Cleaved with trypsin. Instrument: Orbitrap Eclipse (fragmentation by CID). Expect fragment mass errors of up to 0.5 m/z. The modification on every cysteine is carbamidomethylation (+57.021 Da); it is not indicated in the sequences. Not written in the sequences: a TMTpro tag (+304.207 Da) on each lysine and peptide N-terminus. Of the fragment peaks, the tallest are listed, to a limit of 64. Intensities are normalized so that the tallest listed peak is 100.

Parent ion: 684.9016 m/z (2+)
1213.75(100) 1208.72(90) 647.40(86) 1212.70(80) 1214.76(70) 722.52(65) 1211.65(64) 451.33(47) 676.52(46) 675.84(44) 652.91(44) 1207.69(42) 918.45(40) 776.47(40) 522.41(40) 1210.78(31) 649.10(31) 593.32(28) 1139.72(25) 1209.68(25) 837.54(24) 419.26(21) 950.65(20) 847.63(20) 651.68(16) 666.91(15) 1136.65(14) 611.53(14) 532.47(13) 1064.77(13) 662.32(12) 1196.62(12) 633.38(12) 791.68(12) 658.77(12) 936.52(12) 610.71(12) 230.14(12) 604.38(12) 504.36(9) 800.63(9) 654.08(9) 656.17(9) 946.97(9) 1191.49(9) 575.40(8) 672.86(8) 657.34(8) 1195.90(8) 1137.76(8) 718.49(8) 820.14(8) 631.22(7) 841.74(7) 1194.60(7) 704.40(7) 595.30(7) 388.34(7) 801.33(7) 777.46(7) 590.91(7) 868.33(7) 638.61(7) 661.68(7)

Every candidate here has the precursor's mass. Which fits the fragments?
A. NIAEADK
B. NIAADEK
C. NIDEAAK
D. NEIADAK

C - NIDEAAK.

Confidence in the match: almost certain
Peak assignments: 419.26 is b1, 451.33 is y1, 504.36 is a2 or y2-H2O, 522.41 is y2, 532.47 is b2, 575.40 is y3-H2O, 593.32 is y3, 647.40 is b3, 675.84 is prec-H2O++, 704.40 is y4-H2O, 722.52 is y4, 776.47 is b4, 777.46 is b4 M+1, 837.54 is y5, 847.63 is b5, 918.45 is b6, 950.65 is y6